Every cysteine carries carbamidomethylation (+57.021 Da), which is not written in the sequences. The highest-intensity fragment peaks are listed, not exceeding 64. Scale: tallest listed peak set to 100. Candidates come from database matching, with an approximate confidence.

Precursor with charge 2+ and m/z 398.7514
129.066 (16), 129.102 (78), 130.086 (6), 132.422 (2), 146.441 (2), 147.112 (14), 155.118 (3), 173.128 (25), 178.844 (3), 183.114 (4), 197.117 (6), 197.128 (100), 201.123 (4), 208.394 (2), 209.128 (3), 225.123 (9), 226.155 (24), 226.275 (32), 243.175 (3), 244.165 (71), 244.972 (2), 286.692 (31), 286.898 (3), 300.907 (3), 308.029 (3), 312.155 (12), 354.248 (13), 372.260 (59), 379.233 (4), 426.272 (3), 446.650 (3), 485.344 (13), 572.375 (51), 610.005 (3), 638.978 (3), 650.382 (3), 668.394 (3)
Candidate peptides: {"[-18.0106]-EISIKPK": 0.75}
Observed mass: 795.488 Da
Peak annotations:
129.10	y1-H2O
130.09	y1-NH3
147.11	y1
173.13	IS-CO internal
183.11	IS-H2O internal
197.13	a2
201.12	IS internal
225.12	b2
226.16	y2-H2O
243.18	y4++
244.17	y2
286.69	y5++
312.16	b3
354.25	y3-H2O
372.26	y3
426.27	SIKP internal
485.34	y4
572.38	y5
650.38	b6

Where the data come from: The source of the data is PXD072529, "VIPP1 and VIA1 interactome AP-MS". The study covers Synechocystis sp. PCC 6803 and Chlamydomonas reinhardtii. Sample details: extract: co-immunoprecipitation eluate, in-gel trypsin digest. The proteins underwent trypsin digestion. The experiment used HCD for fragmentation.